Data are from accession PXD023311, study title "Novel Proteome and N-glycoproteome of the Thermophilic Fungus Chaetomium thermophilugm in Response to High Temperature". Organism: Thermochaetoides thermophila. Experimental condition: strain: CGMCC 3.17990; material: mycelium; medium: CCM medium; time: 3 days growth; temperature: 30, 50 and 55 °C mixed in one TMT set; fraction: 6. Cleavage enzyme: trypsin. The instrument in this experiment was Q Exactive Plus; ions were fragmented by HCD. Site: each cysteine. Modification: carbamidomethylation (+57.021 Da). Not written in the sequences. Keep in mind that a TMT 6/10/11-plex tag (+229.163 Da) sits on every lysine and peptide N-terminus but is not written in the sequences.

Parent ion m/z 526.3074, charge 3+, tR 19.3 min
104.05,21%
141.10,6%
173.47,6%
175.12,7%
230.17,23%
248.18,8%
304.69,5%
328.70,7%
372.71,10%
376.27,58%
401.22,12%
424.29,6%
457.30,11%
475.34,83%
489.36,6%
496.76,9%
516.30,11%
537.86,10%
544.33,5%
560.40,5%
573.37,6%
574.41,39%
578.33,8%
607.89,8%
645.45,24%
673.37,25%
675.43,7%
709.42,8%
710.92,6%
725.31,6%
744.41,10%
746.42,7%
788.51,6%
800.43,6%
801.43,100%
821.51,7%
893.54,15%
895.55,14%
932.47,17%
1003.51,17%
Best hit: AGVSEAGMAVVK
Assignment confidence: very strong
Formula: C63[13C]8H123N15[15N]2O20S
Share of listed intensity explained: 67%
Cleavages seen: 9 of 11
Observed mass: 1575.900 Da
Explained peaks: 104.05 -> imm(M), 230.17 -> intact tag, 376.27 -> y1, 457.30 -> b3, 475.34 -> y2, 544.33 -> b4, 574.41 -> y3, 645.45 -> y4, 673.37 -> b5, 744.41 -> b6, 801.43 -> b7, 932.47 -> b8, 1003.51 -> b9